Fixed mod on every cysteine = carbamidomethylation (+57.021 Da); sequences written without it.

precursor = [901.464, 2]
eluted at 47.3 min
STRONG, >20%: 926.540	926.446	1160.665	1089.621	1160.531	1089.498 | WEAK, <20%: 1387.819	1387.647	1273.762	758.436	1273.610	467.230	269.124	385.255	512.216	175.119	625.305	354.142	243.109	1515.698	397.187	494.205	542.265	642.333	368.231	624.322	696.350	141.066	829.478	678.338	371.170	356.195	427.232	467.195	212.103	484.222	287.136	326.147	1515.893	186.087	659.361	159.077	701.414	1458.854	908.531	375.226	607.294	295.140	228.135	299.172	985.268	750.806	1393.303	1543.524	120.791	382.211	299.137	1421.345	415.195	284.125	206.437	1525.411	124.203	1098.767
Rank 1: GTQGANLAYPAGSTQPIR
Posterior probability: 90%
Other contenders: none
Bond coverage: 5 of 17; Precursor neutral mass: 1800.913 Da
Fragment annotation:
269.124 b3-H2O
385.255 y3
512.216 b6-NH3
175.119 y1
397.187 b5-H2O
368.231 y3-NH3
141.066 b2-H2O
287.136 b3
326.147 b4-H2O
159.077 b2
415.195 b5

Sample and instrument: The sample originates from Homo sapiens. Tandem mass spectra were obtained by HCD.